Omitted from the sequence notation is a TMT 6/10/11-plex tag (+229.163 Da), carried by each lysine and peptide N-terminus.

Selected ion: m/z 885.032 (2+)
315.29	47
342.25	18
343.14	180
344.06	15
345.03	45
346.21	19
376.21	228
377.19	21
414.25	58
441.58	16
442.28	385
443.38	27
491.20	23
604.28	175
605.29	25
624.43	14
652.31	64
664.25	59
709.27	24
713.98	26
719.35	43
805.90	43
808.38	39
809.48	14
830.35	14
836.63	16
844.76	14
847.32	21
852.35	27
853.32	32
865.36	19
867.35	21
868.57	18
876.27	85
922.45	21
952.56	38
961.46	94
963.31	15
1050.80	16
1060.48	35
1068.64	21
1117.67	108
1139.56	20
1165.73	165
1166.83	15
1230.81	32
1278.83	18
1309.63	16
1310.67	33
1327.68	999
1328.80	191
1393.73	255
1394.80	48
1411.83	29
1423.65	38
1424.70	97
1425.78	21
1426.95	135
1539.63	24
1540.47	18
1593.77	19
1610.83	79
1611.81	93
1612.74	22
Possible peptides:
* LVPLGVNQDLDK 0.99
Modifications: only the fixed ones
Matched intensity: 80%
Cleavages seen: 11 of 11
Source protein: Peregrin (BRPF1, P55201)
Residues: 1162-1173
Neutral mass: 1768.049 Da
Fragment annotation:
315.29	47 (a1)
342.25	18 (unassigned)
343.14	180 (b1)
344.06	15 (unassigned)
345.03	45 (unassigned)
346.21	19 (unassigned)
376.21	228 (y1)
377.19	21 (y1+i)
414.25	58 (a2)
441.58	16 (unassigned)
442.28	385 (b2)
443.38	27 (b2+i)
491.20	23 (y2)
604.28	175 (y3)
605.29	25 (y3+i)
624.43	14 (unassigned)
652.31	64 (b4)
664.25	59 (y10²⁺)
709.27	24 (b5)
713.98	26 (y11²⁺)
719.35	43 (y4)
805.90	43 (unassigned)
808.38	39 (b6)
809.48	14 (b6+i)
830.35	14 (unassigned)
836.63	16 (unassigned)
844.76	14 (unassigned)
847.32	21 (y5)
852.35	27 (unassigned)
853.32	32 (unassigned)
865.36	19 (unassigned)
867.35	21 (unassigned)
868.57	18 (unassigned)
876.27	85 (p-H2O²⁺)
922.45	21 (b7)
952.56	38 (unassigned)
961.46	94 (y6)
963.31	15 (unassigned)
1050.80	16 (unassigned)
1060.48	35 (y7)
1068.64	21 (unassigned)
1117.67	108 (y8)
1139.56	20 (unassigned)
1165.73	165 (b9)
1166.83	15 (b9+i)
1230.81	32 (y9)
1278.83	18 (unassigned)
1309.63	16 (unassigned)
1310.67	33 (y10-NH3)
1327.68	999 (y10)
1328.80	191 (y10+i)
1393.73	255 (b11)
1394.80	48 (b11+i)
1411.83	29 (unassigned)
1423.65	38 (unassigned)
1424.70	97 (unassigned)
1425.78	21 (unassigned)
1426.95	135 (y11)
1539.63	24 (unassigned)
1540.47	18 (unassigned)
1593.77	19 (unassigned)
1610.83	79 (unassigned)
1611.81	93 (unassigned)
1612.74	22 (unassigned)

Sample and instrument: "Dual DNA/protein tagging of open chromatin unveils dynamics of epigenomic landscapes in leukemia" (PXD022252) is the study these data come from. Sample origin: Homo sapiens. Biotin-labelled nuclear lysates enriched on streptavidin beads, on-bead LysC/trypsin digestion, TMT labelling, pooling, basic reversed-phase fractionation into 24 fractions; nanoLC on Accucore C18, Orbitrap Fusion with SPS-MS3 TMT quantification. Experimental condition: material: nuclear lysate; extract: streptavidin enrichment of biotin-tagged chromatin proteins. Enzyme: trypsin. How were the spectra acquired? On LTQ Orbitrap, using CID. The fragment scans are low resolution (about ±0.5 m/z).